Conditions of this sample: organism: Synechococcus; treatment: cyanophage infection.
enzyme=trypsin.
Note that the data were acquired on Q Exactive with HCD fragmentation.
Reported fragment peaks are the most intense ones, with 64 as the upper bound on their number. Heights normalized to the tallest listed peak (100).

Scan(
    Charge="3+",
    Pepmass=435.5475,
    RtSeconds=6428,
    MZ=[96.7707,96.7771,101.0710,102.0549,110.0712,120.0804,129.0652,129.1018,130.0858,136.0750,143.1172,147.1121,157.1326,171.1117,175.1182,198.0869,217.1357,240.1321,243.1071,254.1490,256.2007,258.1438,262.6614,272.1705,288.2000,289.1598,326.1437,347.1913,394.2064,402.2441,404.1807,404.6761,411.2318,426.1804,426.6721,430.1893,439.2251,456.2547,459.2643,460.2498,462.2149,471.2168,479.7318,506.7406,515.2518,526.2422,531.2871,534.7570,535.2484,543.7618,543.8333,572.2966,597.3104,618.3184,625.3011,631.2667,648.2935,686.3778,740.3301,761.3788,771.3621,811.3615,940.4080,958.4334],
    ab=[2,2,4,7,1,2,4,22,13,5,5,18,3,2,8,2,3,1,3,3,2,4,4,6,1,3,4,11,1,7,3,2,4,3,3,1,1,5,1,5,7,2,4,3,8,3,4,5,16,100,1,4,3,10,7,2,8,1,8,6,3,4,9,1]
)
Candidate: [+57.0215]-IGANMIWDAEK (50%); alternatively IGANM[+57.0215]IWDAEK (15%)
The doubt is over which residue is modified.
Precursor neutral mass: 1303.621 Da
Peak identities for the first candidate: Imm-E 102.0549 | y1-H2O 129.1018 | y1-NH3 130.0858 | a1 143.1172 | y1 147.1121 | b1 171.1117 | y2-H2O 258.1438 | y3 347.1913 | y4 462.2149 | b5-H2O 526.2422 | y5-NH3 631.2667 | y5 648.2935 | y6 761.3788 | b8 958.4334